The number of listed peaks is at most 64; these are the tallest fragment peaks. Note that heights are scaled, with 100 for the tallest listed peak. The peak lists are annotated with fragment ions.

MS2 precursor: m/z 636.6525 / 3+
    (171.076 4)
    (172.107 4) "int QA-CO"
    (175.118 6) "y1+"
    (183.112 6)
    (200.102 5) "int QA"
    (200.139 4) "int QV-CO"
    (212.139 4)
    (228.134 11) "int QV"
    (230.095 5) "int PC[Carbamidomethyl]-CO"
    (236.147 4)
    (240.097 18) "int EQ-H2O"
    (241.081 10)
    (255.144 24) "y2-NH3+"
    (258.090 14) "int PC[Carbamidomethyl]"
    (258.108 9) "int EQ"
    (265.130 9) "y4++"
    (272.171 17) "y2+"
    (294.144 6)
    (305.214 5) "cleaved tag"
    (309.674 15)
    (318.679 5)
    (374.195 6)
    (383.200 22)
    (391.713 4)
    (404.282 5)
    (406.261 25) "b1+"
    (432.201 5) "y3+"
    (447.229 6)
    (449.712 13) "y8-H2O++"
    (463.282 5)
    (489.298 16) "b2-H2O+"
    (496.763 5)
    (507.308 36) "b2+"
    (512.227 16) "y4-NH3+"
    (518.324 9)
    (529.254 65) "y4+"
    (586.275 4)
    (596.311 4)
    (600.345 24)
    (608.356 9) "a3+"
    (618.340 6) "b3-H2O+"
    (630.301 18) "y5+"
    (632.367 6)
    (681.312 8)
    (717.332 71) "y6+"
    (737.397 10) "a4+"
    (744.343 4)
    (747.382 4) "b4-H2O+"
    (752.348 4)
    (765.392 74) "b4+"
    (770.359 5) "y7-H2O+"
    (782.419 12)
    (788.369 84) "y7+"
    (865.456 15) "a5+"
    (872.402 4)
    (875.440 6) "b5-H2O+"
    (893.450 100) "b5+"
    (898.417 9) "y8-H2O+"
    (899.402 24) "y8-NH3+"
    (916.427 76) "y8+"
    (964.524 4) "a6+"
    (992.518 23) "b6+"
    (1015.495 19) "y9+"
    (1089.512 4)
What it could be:
* [TMTpro]-TTEEQVQASTPC[Carbamidomethyl]PR 99%
Modified residues: a TMTpro tag on the N-terminus and carbamidomethylation on C12
Elemental formula: C72[13C]7H131N21[15N]2O29S
Monoisotopic mass: 1906.9379 Da
Precursor error: -1.2 ppm
Matched intensity: 82%
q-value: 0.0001
Protein's organism: Homo sapiens
Order not shown by the fragments: none

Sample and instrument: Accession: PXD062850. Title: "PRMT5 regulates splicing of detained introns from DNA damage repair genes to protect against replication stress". Sample source (organism): Homo sapiens. Sample details: material: Merkel cell carcinoma cells. Cleavage enzyme: trypsin. The measurements used Orbitrap Eclipse as the mass spectrometer and HCD for fragmentation.